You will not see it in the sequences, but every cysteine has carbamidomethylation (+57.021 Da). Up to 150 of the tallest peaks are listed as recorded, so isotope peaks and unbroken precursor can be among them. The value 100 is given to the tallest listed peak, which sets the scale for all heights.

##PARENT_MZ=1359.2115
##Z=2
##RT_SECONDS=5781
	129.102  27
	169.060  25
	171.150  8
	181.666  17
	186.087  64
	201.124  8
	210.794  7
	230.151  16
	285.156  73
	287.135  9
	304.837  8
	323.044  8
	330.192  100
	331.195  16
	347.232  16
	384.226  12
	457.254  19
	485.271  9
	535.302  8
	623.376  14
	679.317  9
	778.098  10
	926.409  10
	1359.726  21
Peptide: GQVVTKPGTTTPHTEFEGQVYILSK
Chance of being right: 0.90
Lower-ranked matches: n/a
Formula: C122H193N31O39 | Mass error: +0.5 ppm | Cleavages seen: 6 of 24 | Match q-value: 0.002 | Order not fixed by the main ion series: G1-Q2, K6-V20, Y21-I22, L23-K25
Identified fragments:
m/z 285.156: b3
m/z 186.087: b2
m/z 129.102: y1-H2O
m/z 169.060: b2-NH3
m/z 230.151: internal-TK
m/z 347.232: y3
m/z 623.376: y5
m/z 384.226: b4
m/z 485.271: b5
m/z 201.124: internal-VT

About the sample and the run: Material from Mycobacterium tuberculosis H37Rv was analysed. Peptides were produced with trypsin as the protease. Acquired on Orbitrap Eclipse.